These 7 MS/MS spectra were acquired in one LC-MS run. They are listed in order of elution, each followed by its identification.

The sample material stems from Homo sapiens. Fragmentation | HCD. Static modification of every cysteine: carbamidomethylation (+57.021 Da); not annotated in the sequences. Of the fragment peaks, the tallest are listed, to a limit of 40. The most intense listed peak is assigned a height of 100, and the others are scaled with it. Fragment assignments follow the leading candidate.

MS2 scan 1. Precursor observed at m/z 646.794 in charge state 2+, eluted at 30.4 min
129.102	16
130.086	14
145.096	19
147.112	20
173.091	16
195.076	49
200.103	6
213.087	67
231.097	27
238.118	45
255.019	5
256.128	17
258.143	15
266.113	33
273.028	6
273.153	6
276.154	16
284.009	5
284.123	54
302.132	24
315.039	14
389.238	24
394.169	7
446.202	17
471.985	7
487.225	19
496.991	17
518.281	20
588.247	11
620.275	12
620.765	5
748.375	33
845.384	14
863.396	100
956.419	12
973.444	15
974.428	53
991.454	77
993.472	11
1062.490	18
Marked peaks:
y1 147.112
y2 276.154
y3 389.238
y4 518.281
y6 748.375
y7 863.396
y8 991.454
y9 1062.490
b2 231.097
b3 302.132
y1-H2O 129.102
y1-NH3 130.086
y2-H2O 258.143
y7-H2O 845.384
y8-H2O 973.444
y8-NH3 974.428
y8-H2O²⁺ 487.225
b2-H2O 213.087
b3-H2O 284.123
int TA-CO 145.096
int TA 173.091
int AQ 200.103
Peptide matches:
1. (+42.01)-STAQDTEELEK | 0.99
Modifications: acetylation on the N-terminus | Elemental formula: C52H85N13O25 | Matched intensity: 71% | Observed mass: 1291.573 Da | Residues whose order the peaks leave open: S1-T2, T6-E7

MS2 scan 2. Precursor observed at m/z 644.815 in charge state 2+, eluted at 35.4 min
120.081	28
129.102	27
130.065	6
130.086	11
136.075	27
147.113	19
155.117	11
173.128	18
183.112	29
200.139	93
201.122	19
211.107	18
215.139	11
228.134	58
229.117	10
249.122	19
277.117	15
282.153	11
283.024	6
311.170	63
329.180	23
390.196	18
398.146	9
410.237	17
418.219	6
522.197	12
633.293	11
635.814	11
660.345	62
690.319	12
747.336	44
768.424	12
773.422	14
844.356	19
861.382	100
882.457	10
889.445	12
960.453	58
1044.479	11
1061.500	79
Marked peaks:
y1 147.113
y3 390.196
y5 633.293
y6 690.319
y7 747.336
y8 861.382
y9 960.453
y10 1061.500
b2 228.134
b3 329.180
y1-H2O 129.102
y1-NH3 130.086
y8-NH3 844.356
y10-NH3 1044.479
b2-NH3 211.107
b3-H2O 311.170
b4-H2O 410.237
a2 200.139
precursor-H2O²⁺ 635.814
int TV-CO 173.128
int TV-H2O 183.112
int TV 201.122
int LT 215.139
Peptide matches:
1. NLTVNGGGWNEK | 0.99
Modifications: none | Elemental formula: C55H85N17O19 | Matched intensity: 74% | Observed mass: 1287.615 Da | Residues whose order the peaks leave open: N1-L2, G8-W9, N10-E11

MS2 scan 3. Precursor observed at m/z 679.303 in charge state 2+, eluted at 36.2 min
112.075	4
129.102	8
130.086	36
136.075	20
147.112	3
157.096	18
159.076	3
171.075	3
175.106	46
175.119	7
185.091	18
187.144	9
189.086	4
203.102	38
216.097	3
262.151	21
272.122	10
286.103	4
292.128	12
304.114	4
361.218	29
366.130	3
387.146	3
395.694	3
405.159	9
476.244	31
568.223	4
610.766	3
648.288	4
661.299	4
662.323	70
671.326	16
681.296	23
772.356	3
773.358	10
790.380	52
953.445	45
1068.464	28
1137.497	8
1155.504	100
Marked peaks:
y1 175.119
y2 262.151
y3 361.218
y4 476.244
y5 662.323
y6 790.380
y6²⁺ 395.694
y7 953.445
y8 1068.464
y9 1155.504
b2 203.102
b4 405.159
b5 568.223
y6-NH3 773.358
y9-H2O 1137.497
b2-H2O 185.091
b3-H2O 272.122
b4-H2O 387.146
a2 175.106
int TS-H2O 171.075
int TS 189.086
int TSD-H2O 286.103
int YQ 292.128
int TSD 304.114
int SDY 366.130
Y immonium 136.075
Peptide matches:
1. TTSDYQWDVSR | 0.99
Modifications: none | Elemental formula: C58H84N16O22 | Matched intensity: 81% | Observed mass: 1356.591 Da | Residues whose order the peaks leave open: none

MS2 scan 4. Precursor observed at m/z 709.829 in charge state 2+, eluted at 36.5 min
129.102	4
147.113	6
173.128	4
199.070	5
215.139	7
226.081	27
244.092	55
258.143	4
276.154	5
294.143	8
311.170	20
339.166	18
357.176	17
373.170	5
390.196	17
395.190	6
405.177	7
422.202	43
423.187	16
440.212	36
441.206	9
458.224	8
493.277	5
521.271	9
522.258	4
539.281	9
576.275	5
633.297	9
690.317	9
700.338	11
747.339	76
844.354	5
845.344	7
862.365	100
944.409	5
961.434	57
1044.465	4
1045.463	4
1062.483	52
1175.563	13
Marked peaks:
y1 147.113
y2 276.154
y3 390.196
y4 576.275
y5 633.297
y6 690.317
y7 747.339
y8 862.365
y9 961.434
y10 1062.483
y11 1175.563
b2 244.092
b3 357.176
b4 458.224
y1-H2O 129.102
y2-H2O 258.143
y3-NH3 373.170
y8-H2O 844.354
y8-NH3 845.344
y9-NH3 944.409
y10-H2O 1044.465
y10-NH3 1045.463
b2-H2O 226.081
b3-H2O 339.166
b4-H2O 440.212
b5-H2O 539.281
int LT 215.139
Peptide matches:
1. ENLTVN(+0.98)GGGWNEK | 0.99
Modifications: deamidation on N6 | Elemental formula: C60H91N17O23 | Matched intensity: 79% | Observed mass: 1417.643 Da | Residues whose order the peaks leave open: E1-N2

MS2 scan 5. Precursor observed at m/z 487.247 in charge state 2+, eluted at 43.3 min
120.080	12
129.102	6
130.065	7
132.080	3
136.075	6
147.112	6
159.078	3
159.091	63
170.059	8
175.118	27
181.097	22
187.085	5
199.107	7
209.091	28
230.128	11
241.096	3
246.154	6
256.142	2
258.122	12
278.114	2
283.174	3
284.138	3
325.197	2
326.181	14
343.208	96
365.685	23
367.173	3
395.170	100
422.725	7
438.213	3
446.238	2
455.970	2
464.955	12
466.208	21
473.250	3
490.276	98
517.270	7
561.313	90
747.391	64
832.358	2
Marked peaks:
y1 175.118
y2 246.154
y3 343.208
y4 490.276
y5 561.313
y6 747.391
y7²⁺ 422.725
y3-H2O 325.197
y3-NH3 326.181
y4-NH3 473.250
y6-NH3²⁺ 365.685
b2-H2O 209.091
b3-H2O 395.170
b4-H2O 466.208
a2 199.107
int WA-CO 230.128
int PW-CO 256.142
int WA 258.122
int PW 284.138
F immonium 120.080
W immonium 159.091
Peptide matches:
1. EPWAFPAR | 0.99
Modifications: none | Elemental formula: C47H64N12O11 | Matched intensity: 87% | Observed mass: 972.479 Da | Residues whose order the peaks leave open: none

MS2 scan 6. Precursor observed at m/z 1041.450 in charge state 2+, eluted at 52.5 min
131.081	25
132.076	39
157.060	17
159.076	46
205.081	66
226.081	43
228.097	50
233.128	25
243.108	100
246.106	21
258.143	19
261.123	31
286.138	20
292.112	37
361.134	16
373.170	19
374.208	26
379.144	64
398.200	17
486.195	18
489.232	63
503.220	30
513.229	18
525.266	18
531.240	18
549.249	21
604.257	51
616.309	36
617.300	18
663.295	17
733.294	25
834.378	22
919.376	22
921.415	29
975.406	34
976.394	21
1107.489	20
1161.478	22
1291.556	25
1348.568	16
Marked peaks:
y2 205.081
y3 292.112
y4 379.144
y6 549.249
y9 834.378
y10 921.415
y11 1107.489
b2 243.108
b4 503.220
b5 616.309
b8 975.406
b9 1161.478
y4-H2O 361.134
y6-H2O 531.240
b2-NH3 226.081
b4-NH3 486.195
int SA-CO 131.081
int SA 159.076
int SSA-H2O 228.097
int PY-CO 233.128
int SSA 246.106
int SGL 258.143
int PY 261.123
int GLN(+0.98) 286.138
int SGLN(+0.98) 373.170
int PYI 374.208
int PYID 489.232
int PYIDD 604.257
Peptide matches:
1. NQPYIDDEWSGLN(+0.98)GLSSAD | 0.99
Modifications: deamidation on N13 | Elemental formula: C89H128N22O36 | Matched intensity: 79% | Observed mass: 2080.885 Da | Residues whose order the peaks leave open: N1-Q2, P3-Y4, D6-E8, G11-N13, G14-L15, A18-D19

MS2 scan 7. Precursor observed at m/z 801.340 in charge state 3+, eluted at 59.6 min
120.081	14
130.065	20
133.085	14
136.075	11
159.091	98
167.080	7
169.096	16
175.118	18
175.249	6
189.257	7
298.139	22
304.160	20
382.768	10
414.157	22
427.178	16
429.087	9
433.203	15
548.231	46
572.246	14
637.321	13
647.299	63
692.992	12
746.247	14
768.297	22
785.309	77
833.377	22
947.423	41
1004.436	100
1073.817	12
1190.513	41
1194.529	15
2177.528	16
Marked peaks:
y1 175.118
y2 304.160
y3 433.203
y4 548.231
y5 647.299
y6 833.377
y7 947.423
y8 1004.436
y9 1190.513
b4 414.157
b7 785.309
b7-NH3 768.297
int AP 169.096
int PAE 298.139
int PAEE 427.178
W immonium 159.091
Peptide matches:
1. PNSDWNAPAEEWGNWVDEER at M+1 | 0.90
Modifications: none | Elemental formula: C105H141N29O37 | Matched intensity: 77% | Observed mass: 2400.998 Da (M+1 peak) | Residues whose order the peaks leave open: P1-D4, W5-A7, P8-E11